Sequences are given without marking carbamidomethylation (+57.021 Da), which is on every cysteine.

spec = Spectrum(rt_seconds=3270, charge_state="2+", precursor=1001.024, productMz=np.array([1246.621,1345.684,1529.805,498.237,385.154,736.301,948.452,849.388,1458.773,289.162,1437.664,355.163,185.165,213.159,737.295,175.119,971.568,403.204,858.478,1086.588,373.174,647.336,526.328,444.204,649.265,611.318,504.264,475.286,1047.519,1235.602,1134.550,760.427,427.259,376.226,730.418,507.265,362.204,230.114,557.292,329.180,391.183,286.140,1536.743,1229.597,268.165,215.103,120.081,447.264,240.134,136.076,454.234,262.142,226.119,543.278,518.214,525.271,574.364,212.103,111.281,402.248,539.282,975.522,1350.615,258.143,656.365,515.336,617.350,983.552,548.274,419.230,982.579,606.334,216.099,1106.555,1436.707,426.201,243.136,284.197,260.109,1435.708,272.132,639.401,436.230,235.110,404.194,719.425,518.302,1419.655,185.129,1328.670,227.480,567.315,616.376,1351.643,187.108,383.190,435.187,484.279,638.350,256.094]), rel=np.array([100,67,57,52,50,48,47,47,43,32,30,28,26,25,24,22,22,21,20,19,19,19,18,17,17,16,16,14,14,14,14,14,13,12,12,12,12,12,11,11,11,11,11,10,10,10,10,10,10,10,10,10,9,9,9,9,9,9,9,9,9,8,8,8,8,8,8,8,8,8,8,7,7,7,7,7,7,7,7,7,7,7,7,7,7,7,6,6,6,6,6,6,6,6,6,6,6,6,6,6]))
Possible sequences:
- VDASVALVCDIQNTLINR 0.99
Monoisotopic mass: 2000.0361 Da
Share of listed intensity explained: 38%
Bond coverage: 16 of 17
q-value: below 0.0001
Fragment matches: y_1 175.119, y_2 289.162, y_3 402.248, y_4 515.336, y_5 616.376, y_6 730.418, y_7 858.478, y_8 971.568, y_9 1086.588, y_10 1246.621, y_11 1345.684, y_12 1458.773, y_13 1529.805, b_2 215.103, b_3 286.140, b_4 373.174, b_6 543.278, b_7 656.365, y_2-NH3 272.132, y_10-NH3 1229.597, y_11-NH3 1328.670, b_4-H2O 355.163, b_5-H2O 454.234, b_6-H2O 525.271, b_7-H2O 638.350, a_2 187.108, a_3 258.143, VAL internal 284.197, NTL internal 329.180
Another precursor seems to contribute: VLYAAELSQMQTQVSDTSVVLSMDNNR [z=3] - b_2 213.159, y_3 403.204, b_6 647.336, y_6 736.301, b_7 760.427, y_7 849.388, y_8 948.452, y_9 1047.519, b_10 1106.555, y_10 1134.550, y_11 1235.602, y_13 1437.664

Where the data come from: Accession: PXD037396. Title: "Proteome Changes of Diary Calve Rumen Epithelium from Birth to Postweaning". Taxonomy: Bos taurus. Recorded for this sample: strain: Holstein; material: rumen epithelium. Proteins were cut into peptides with trypsin. Spectra were acquired by HCD fragmentation; the instrument was Q Exactive HF.